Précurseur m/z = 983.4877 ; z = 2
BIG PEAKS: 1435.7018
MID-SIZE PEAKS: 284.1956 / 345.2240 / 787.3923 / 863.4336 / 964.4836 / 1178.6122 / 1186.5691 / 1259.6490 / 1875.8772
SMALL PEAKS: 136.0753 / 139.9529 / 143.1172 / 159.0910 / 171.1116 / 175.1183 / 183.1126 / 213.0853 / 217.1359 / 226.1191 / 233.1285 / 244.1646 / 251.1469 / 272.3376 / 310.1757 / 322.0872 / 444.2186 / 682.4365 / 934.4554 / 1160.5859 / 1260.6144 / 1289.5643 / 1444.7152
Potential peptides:
1. GLLSC[Carbamidomethyl]PC[Carbamidomethyl]TLTQAFGDIGR (0.90)
Modified residues: carbamidomethylation on C5 and carbamidomethylation on C7 | Calculated monoisotopic mass: 1964.9448 Da | Share of listed intensity explained: 51% | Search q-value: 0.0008 | From protein: Uncharacterized protein (MEDL_59322, A0A8S3V1K1)
Peak identities:
* 143.1172 = a2
* 171.1116 = b2
* 175.1183 = y1
* 284.1956 = b3
* 345.2240 = y3
* 863.4336 = y8
* 964.4836 = y9
* 1178.6122 = y11
* 1435.7018 = y13

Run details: The origin of the sample is Mytilus edulis. Recorded for this sample: material: digestive gland mitochondria; extract: phosphoprotein enrichment; treatment: hypoxia-reoxygenation (10 min anoxia, 15 min reoxygenation). Proteins were digested with trypsin. MS instrument: Q Exactive.